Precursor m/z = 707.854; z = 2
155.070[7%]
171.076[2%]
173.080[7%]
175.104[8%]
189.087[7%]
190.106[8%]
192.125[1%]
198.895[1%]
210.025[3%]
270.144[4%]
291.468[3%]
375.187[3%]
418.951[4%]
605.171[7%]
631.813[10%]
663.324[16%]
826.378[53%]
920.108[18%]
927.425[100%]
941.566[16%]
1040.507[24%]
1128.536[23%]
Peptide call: STVSLTYC[Carbamidomethyl]TGAVR
How sure: very likely, 90%
PTMs: carbamidomethylation on C8 | Molecular formula: C59H99N17O21S | Bond coverage: 5 of 12 | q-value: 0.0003 | Taxon: Clavibacter nebraskensis | Precursor neutral mass: 1413.693 Da | Stretches of unproven order: S1-T2, V3-S4, C8-R13
Peak annotations: 171.076 (b2-H2O) | 189.087 (b2) | 270.144 (b3-H2O) | 375.187 (b4) | 663.324 (y6) | 826.378 (y7) | 927.425 (y8) | 1040.507 (y9)

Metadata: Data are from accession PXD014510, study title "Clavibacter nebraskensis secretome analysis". The sample material stems from Clavibacter nebraskensis NCPPB 2581. The sample: material: bacterial secretome; strain: DOAB232 (weakly aggressive); medium: tomato xylem sap (non-host). Proteins were cut into peptides with trypsin. The peptides were measured on Q Exactive.